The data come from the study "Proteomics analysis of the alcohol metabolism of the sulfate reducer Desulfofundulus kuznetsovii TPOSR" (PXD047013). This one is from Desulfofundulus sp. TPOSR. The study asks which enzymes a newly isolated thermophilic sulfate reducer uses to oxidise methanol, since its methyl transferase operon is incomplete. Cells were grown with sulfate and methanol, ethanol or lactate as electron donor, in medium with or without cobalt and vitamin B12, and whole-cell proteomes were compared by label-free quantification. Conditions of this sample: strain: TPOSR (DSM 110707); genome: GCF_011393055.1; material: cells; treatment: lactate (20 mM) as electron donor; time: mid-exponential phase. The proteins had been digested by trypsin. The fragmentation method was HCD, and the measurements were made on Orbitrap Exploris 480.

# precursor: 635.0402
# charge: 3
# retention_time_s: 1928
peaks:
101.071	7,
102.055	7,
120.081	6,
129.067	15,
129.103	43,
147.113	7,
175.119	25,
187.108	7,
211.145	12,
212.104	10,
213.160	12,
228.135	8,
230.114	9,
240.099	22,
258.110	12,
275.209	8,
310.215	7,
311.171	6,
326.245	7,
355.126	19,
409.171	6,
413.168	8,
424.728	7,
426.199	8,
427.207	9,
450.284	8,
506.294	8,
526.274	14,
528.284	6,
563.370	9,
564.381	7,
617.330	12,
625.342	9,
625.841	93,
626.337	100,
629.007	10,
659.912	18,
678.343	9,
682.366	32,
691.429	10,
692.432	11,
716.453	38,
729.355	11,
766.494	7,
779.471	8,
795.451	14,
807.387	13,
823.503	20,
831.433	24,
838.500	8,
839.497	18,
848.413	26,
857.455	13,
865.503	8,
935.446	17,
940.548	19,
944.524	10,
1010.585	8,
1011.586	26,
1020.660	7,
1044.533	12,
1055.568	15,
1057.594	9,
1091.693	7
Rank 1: EQDVLNLALKYELVKK
Confidence: very strong
Lower-ranked matches: none in contention
PTMs: none
Calculated monoisotopic mass: 1902.0826 Da
From protein: Protein RecA (recA, A0A1M6KZH3)
Measured neutral mass: 1902.099 Da
Stretches of unproven order: E1-Q2, D3-V4, N6-L7, L9-K10, Y11-V14
Annotation:
129.103,y1-H2O
716.453,y12++
240.099,b2-H2O
823.503,y14++
355.126,b3-H2O
659.912,y11++
258.110,b2
230.114,a2
275.209,y2
779.471,y6
102.055,a1
1020.660,y8
147.113,y1
101.071,immonium Q
1091.693,y9